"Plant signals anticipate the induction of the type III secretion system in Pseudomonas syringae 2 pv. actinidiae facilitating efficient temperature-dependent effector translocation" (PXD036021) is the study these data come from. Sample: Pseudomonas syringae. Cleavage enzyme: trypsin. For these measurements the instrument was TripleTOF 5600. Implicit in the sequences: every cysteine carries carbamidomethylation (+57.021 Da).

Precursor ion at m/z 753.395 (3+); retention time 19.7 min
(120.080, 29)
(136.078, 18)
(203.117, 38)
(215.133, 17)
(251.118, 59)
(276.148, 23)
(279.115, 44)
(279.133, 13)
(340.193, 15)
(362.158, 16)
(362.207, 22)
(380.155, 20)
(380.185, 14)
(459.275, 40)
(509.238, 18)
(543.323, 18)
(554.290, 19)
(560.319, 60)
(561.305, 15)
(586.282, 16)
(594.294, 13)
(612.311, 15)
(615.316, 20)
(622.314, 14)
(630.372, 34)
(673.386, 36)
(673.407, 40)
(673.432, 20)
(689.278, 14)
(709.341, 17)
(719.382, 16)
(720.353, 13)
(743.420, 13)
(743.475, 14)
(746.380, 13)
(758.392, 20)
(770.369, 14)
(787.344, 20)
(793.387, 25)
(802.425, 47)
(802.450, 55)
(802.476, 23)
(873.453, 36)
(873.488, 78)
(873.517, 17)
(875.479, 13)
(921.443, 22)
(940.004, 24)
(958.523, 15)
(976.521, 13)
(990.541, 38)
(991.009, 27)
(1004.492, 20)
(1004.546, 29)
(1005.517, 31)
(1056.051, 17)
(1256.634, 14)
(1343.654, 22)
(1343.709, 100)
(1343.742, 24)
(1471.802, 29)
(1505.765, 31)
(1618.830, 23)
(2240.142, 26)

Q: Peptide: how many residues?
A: Its length is 19 residues.

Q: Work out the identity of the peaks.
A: 459.275 y4, 560.319 y5, 673.407 y6, 802.450 y7, 873.488 y8, 1004.546 y9, 1343.709 y12, 1471.802 y13, 1618.830 y14, 940.004 y16^2+, 990.541 y17^2+, 1056.051 y18^2+, 279.115 b2, 793.387 b13^2+, 615.316 y11-17^2+, 958.523 y17-64^2+, 362.158 b3-18, 622.314 b5-18, 720.353 b12-17^2+, 251.118 a2, 340.193 internal PEI, 120.080 imm. F

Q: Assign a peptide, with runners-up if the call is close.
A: FMTFLM[Oxidation]KPEIMAEITNAVR
Assignment confidence: 99%

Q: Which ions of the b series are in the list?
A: b2 and b13.

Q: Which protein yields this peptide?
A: Putrescine transport system substrate-binding protein (SAMN05444065_11218, A0AB38BWT3), residues 290 to 308 (not unique: other genes encoding it, 4).

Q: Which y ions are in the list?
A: y4, y5, y6, y7, y8, y9, y12, y13, y14, y16, y17 and y18.

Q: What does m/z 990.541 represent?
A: The ion y17^2+ gives the peak at m/z 990.541; it corresponds to the last 17 residues (TFLMKPEIMAEITNAVR), charge 2+.